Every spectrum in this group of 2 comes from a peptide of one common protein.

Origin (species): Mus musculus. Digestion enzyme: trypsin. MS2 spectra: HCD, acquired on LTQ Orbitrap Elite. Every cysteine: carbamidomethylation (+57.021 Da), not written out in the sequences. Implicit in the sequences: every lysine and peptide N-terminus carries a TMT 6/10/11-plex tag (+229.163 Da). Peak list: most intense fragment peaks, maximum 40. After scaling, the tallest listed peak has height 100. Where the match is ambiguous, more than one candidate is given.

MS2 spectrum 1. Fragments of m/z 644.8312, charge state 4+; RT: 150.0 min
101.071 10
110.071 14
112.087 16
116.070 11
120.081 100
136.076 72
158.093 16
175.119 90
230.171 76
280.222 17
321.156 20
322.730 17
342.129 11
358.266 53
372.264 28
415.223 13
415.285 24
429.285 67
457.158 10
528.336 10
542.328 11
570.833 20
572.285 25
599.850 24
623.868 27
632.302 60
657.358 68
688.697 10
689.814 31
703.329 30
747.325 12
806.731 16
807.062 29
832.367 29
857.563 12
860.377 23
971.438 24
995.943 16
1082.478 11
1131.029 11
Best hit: KGVNPEDDFQREMSFYR
Reliability: near certain, 99%
Alternative assignments: none close
Fragment matches: imm. Q (101.07), imm. R-NH3 (112.09), imm. F (120.08), imm. Y (136.08), y1-NH3 (158.09), y1 (175.12), cleaved tag (230.17), y2-NH3 (321.16), b2(2+) (322.73), int. PED (342.13), b3(2+) (372.26), b4(2+) (429.29), int. PEDD (457.16), b6(2+) (542.33), y4 (572.29), b7(2+) (599.85), y9(2+) (632.30), b8(2+) (657.36), y10(2+) (689.81), y5 (703.33), y11(2+) (747.33), y6 (832.37), b4 (857.56), y13(2+) (860.38), y7-NH3 (971.44)

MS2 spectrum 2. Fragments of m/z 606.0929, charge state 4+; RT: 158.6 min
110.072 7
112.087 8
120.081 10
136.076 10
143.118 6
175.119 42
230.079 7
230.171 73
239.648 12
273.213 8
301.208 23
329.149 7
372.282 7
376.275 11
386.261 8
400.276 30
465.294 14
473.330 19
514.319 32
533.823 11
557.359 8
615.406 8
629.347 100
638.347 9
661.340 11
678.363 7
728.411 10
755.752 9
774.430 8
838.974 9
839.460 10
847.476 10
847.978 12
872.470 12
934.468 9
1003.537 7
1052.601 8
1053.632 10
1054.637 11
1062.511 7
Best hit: AVNDVSGLKQCLAEFRR
Reliability: near certain, 99%
Alternative assignments: none close
Fragment matches: imm. R-NH3 (112.09), imm. F (120.08), y1 (175.12), int. ND (230.08), cleaved tag (230.17), y3(2+) (239.65), a1 (273.21), b1 (301.21), a2 (372.28), b2 (400.28), b3 (514.32), int. SGLK (615.41), b4 (629.35), y5-NH3 (661.34), y5 (678.36), b5 (728.41), y6-NH3 (774.43), y12(2+) (847.48), y12(2+) M+1 (847.98), b7 (872.47), y8-NH3 (1062.51)

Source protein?
Probable rRNA-processing protein EBP2 (Ebna1bp2, Q9D903).

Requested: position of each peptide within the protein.
AVNDVSGLKQCLAEFRR (46-62), KGVNPEDDFQREMSFYR (94-110).

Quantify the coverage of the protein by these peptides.
Coverage: 34 of 306 residues, 11%.